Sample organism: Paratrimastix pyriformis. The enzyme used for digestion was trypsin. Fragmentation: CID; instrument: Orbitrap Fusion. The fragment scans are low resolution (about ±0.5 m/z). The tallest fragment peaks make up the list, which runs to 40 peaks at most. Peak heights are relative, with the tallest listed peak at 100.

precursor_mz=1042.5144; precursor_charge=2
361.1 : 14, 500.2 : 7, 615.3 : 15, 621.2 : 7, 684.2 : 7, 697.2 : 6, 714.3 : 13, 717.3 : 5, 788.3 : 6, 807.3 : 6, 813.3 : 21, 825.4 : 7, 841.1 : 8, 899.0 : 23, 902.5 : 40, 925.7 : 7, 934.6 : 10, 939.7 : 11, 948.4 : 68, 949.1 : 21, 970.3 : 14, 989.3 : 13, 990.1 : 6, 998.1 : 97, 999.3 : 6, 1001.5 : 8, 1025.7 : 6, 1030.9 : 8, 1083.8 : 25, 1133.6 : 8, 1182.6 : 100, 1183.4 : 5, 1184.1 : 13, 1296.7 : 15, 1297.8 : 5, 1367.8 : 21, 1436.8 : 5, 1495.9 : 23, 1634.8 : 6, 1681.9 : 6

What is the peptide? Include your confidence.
{"[TMT6plex]-MPYGEYLVNAQGEDVVA": 0.99}

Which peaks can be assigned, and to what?
  1182.6 b8
  902.5 y9
  1083.8 b7
  1495.9 b11
  1367.8 b10
  1296.7 b9
  970.3 b6
  361.1 b1
  1001.5 y10
  621.2 b3
  807.3 b5
  1681.9 b13
  788.3 y8
  1297.8 b9 isotope
  717.3 y7

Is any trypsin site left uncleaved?
The peptide contains none.

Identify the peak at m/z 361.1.
The peak at m/z 361.1 belongs to b1, i.e. the first residue (M), charge 1+.

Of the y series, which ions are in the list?
y7, y8, y9 and y10.

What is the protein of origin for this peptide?
Pyruvate, phosphate dikinase (PPDK, A0SNX6), residues 261 to 277.